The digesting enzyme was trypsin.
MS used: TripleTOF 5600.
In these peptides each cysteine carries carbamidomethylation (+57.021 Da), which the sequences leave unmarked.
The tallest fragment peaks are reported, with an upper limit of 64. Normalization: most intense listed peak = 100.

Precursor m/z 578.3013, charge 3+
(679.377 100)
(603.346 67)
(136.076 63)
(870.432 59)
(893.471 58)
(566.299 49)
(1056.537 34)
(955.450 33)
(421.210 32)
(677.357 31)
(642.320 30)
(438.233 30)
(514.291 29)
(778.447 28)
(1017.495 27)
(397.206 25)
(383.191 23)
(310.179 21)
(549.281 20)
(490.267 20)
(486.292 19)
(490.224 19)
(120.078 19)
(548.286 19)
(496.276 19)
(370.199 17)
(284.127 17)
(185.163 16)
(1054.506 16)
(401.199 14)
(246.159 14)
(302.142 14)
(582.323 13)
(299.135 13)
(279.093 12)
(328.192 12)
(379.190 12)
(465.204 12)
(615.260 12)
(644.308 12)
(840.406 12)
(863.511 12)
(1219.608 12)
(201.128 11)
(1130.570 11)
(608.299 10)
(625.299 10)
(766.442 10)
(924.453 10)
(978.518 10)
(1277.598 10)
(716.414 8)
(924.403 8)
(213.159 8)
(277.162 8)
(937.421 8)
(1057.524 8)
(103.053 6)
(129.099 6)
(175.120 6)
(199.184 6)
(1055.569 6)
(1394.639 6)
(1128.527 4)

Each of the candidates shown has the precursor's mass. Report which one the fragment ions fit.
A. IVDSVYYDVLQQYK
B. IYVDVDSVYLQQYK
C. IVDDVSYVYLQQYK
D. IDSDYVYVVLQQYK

(A)
A count of matched b and y ions gives 15 for A, 5 for B, 7 for C and 7 for D.

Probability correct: 90%
Assignments: imm Y at 136.076; a2 at 185.163; b2 at 213.159; y2 at 310.179; b3 at 328.192; b4-H2O at 397.206; y3-NH3 at 421.210; y3 at 438.233; a5 at 486.292; b5-H2O at 496.276; b5 at 514.291; y4-H2O at 548.286; y4 at 566.299; b6 at 677.357; y5 at 679.377; y6 at 778.447; b7 at 840.406; y7 at 893.471; b8-H2O at 937.421; b8 at 955.450; b9 at 1054.506; y8 at 1056.537; y9 at 1219.608